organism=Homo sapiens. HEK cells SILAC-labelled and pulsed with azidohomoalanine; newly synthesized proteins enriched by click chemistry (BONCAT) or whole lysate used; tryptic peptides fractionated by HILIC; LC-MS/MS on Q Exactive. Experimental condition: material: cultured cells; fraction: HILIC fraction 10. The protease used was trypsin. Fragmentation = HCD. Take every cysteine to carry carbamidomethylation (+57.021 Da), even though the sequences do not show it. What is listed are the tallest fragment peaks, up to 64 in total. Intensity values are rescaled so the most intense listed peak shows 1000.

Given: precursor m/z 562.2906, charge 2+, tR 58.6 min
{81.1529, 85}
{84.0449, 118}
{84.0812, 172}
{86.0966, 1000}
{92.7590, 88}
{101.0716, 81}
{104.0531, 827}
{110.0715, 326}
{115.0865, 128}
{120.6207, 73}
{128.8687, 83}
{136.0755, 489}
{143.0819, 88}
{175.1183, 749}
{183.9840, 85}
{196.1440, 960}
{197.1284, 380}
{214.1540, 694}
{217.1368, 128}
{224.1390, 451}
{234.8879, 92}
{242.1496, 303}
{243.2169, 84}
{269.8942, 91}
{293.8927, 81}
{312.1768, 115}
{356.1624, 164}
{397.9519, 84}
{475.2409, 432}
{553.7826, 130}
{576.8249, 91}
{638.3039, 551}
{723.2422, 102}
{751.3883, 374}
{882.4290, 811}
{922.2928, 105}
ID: QLMLYYHR, confident, 99%
Monoisotopic mass: 1122.5644 Da | Mass error: +2.0 ppm | Cleavages seen: 6 of 7 | Source protein: Cilia- and flagella-associated protein 298 (CFAP298, P57076) | Protein positions: 241-248 | Order taken from the database: Q1-L2
Peaks accounted for: immonium Q-NH3 = 84.0449; immonium L/I = 86.0966; a1 = 101.0716; immonium M = 104.0531; immonium H = 110.0715; immonium Y = 136.0755; y1 = 175.1183; a2 = 214.1540; b2-H2O = 224.1390; b2 = 242.1496; y2 = 312.1768; b3-NH3 = 356.1624; y3 = 475.2409; y4 = 638.3039; y5 = 751.3883; y6 = 882.4290